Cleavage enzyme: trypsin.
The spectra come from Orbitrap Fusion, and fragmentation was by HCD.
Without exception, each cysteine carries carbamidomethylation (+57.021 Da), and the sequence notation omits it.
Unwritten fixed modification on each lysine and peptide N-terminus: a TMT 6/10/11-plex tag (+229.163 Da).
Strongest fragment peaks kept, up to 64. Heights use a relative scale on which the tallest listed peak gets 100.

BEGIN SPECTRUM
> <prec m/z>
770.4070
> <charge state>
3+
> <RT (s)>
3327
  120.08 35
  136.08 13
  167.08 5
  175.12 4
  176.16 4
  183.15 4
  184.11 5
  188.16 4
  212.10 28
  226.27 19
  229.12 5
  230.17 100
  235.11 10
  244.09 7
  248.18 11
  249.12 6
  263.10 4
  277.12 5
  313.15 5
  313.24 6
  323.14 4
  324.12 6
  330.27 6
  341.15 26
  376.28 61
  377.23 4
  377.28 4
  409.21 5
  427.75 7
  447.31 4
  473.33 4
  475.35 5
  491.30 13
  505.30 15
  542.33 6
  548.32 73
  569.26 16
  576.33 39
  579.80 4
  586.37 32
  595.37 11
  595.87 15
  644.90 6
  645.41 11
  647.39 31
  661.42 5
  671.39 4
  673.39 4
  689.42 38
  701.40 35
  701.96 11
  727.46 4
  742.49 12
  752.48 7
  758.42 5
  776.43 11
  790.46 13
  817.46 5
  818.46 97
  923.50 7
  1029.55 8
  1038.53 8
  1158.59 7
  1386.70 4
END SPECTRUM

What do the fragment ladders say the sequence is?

Precursor neutral mass is 2308.199 Da (m/z 770.4070, charge state 3+).

y ladder (C-terminus first), start = water + proton (19.018):
y1 376.28: +357.26 = K(+229.16)
y2 491.30: +115.02 = D
y3 548.32: +57.02 = G
y4 647.39: +99.07 = V
y5 776.43: +129.04 = E
y6 923.50: +147.07 = F
y7 1038.53: +115.03 = D
Remaining mass between the last y ion and MH+: 1270.68 = a gap, not read here

b series, N-terminal end first, starting from the mass of a proton (1.007):
b1 377.23: +376.22 = F with the terminal +229.16
b2 505.30: +128.07 = Q
b3 576.33: +71.03 = A
b4 689.42: +113.09 = L/I
b5 818.46: +129.04 = E
b7 1029.55: +211.09 = a gap that may be N + P (this step gives no order)
b8 1158.59: +129.04 = E
b10 1386.70: +228.11 = a gap that may be D + L/I, or E + V, or M + P (this step gives no order)

b 1158.59 plus y 1038.53 differs from the neutral mass plus two protons by 113.09 = L/I

From these steps alone: FQALE(211.09 Da)ELDFEVGDK. L stands for leucine or isoleucine, which have the same mass.

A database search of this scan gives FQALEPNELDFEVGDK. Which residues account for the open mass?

The gap of 211.09 is PN, calculated 211.096.
Peptide mass: 2308.199 Da (calculated).

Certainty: 0.99
Peak identities:
mz,ion
120.08,F immonium
184.11,int. PN-CO
212.10,int. PN
229.12,int. LD
230.17,intact tag
235.11,int. DF-CO
244.09,int. NE
249.12,int. FE-CO
263.10,int. DF
277.12,int. FE
323.14,int. EPN-H2O
341.15,int. EPN
376.28,y1
377.23,b1
491.30,y2
505.30,b2
548.32,y3
569.26,int. PNELD
576.33,b3
647.39,y4
661.42,a4
671.39,b4-H2O
689.42,b4
758.42,y5-H2O
776.43,y5
790.46,a5
818.46,b5
923.50,y6
1029.55,b7
1038.53,y7
1158.59,b8
1386.70,b10